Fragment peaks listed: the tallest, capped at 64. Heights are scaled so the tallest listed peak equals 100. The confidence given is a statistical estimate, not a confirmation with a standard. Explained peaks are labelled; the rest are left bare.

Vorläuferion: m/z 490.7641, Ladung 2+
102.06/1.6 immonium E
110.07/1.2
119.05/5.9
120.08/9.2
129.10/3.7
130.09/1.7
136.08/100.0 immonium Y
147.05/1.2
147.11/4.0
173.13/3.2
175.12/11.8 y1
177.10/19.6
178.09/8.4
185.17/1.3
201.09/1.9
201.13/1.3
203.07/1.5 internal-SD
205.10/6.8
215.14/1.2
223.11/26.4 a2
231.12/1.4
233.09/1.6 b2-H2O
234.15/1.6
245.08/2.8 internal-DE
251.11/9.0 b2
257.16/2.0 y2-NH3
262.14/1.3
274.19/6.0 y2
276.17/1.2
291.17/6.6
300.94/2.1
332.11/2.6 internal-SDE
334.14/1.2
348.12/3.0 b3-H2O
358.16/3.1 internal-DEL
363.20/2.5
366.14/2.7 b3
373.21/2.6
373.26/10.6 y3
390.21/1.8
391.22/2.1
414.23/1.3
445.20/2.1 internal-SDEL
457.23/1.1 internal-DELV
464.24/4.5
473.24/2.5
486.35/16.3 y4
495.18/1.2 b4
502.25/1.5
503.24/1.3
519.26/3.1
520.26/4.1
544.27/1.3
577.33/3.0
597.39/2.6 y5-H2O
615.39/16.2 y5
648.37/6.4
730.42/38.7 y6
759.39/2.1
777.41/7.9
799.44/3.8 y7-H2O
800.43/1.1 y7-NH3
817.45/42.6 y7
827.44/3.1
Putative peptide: YSDELVVR, probability 99%
Mods: none; Molecular formula: C43H69N11O15; Calculated monoisotopic mass: 979.4975 Da; Explained intensity: 69%; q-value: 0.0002; Protein: Oligopeptidase F (pepF, A0A1D2KUE0); Measured neutral mass: 979.514 Da
Probable second peptide in the scan: GFEALTTDK/2 at m/z 491.25, with 147.11 -> y1 | 205.10 -> b2 | 262.14 -> y2 | 334.14 -> b3 | 363.20 -> y3 | 464.24 -> y4 | 577.33 -> y5 | 648.37 -> y6 | 777.41 -> y7

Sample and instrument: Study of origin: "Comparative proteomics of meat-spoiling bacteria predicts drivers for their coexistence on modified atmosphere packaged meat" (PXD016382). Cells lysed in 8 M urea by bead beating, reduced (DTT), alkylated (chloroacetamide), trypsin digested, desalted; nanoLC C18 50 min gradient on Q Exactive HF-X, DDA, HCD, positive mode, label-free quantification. Experimental condition: material: bacterial cells; medium: meat simulation medium; time: exponential growth phase. The protease used was trypsin. Fragment spectra were generated by HCD and measured on Q Exactive HF-X.